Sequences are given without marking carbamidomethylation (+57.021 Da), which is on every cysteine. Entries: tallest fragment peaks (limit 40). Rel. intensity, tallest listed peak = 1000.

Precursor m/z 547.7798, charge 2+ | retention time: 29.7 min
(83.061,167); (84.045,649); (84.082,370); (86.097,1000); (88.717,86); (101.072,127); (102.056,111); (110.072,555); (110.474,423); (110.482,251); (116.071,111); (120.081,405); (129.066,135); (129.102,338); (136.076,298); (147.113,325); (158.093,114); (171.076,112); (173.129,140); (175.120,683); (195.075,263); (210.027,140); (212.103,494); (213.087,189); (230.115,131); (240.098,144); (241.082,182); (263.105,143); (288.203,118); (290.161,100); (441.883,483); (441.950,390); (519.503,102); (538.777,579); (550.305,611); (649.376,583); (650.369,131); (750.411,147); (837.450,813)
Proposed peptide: QESTVM[Dioxidation]VLR [90%]
Mods: dioxidation on M6; Molecular formula: C44H79N13O17S; Calculated mass: 1093.5438 Da; Intensity explained: 51%; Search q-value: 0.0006; Taxon: Homo sapiens
Peak labels:
(83.061,167) none; (84.045,649) imm(E-H2O); (84.082,370) none; (86.097,1000) imm(L/I); (88.717,86) none; (101.072,127) a1; (102.056,111) imm(E); (110.072,555) none; (110.474,423) none; (110.482,251) none; (116.071,111) none; (120.081,405) none; (129.066,135) none; (129.102,338) none; (136.076,298) none; (147.113,325) none; (158.093,114) y1-NH3; (171.076,112) none; (173.129,140) none; (175.120,683) y1; (195.075,263) none; (210.027,140) none; (212.103,494) none; (213.087,189) none; (230.115,131) a2; (240.098,144) b2-H2O; (241.082,182) b2-NH3; (263.105,143) internal-VM[Dioxidation]; (288.203,118) y2; (290.161,100) none; (441.883,483) none; (441.950,390) none; (519.503,102) none; (538.777,579) p-H2O++; (550.305,611) y4; (649.376,583) y5; (650.369,131) none; (750.411,147) y6; (837.450,813) y7

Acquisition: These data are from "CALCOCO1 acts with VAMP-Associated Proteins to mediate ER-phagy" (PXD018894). Source species: Homo sapiens. Sample conditions: strain: Flp-In T-REx HEK293; material: cell lysate; genotype: stable expression of EGFP-CALCOCO1; treatment: bait: EGFP-CALCOCO1; extract: GFP immunoprecipitate. The peptides come from proteins digested with trypsin. Peptides were fragmented with HCD and the spectra were recorded on Q Exactive.